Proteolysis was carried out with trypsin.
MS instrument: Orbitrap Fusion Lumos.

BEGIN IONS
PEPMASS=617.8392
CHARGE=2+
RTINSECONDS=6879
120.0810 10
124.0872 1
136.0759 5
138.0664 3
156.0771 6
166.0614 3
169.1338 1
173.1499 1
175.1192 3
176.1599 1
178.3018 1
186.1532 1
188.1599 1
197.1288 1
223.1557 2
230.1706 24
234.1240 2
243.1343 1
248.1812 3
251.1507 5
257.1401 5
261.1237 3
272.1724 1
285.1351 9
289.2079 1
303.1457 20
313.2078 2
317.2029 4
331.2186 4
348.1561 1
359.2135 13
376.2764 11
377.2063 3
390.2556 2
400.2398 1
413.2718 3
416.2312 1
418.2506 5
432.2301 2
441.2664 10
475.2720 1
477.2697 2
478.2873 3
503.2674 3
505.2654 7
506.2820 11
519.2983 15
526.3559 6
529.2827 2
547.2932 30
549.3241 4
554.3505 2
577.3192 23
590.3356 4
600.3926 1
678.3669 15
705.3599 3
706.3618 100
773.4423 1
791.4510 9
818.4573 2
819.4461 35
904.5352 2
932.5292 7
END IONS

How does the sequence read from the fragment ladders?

Neutral precursor mass: 1233.664 Da, from m/z 617.8392 at charge 2+.

b ions: N-terminus first, starting mass one proton (1.007):
b1 359.2135: +358.2062 = E with the terminal +229.16
b2 506.2820: +147.0685 = F
b3 577.3192: +71.0372 = A
b4 706.3618: +129.0426 = E
b5 819.4461: +113.0843 = L/I
b6 932.5292: +113.0831 = L/I
Spacing between the final b ion and MH+ minus water: 284.13 = possibly F + H (order not shown)

From these steps alone: (tmt)-EFAELL<284.13>. L is written for L/I.

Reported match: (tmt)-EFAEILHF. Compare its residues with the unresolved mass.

- HF: calculated 284.127, observed 284.13
Total: 1233.660 Da calculated, 1233.664 Da from the precursor.

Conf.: very high
Identified fragments:
immonium F: 120.0810
internal-LH-28: 223.1557
tag ion: 230.1706
internal-EI: 243.1343
internal-LH: 251.1507
y2-18: 285.1351
y2: 303.1457
a1: 331.2186
internal-FAE: 348.1561
b1: 359.2135
y3: 416.2312
a2: 478.2873
b2: 506.2820
a3: 549.3241
b3: 577.3192
a4: 678.3669
b4: 706.3618
a5: 791.4510
b5: 819.4461
a6: 904.5352
b6: 932.5292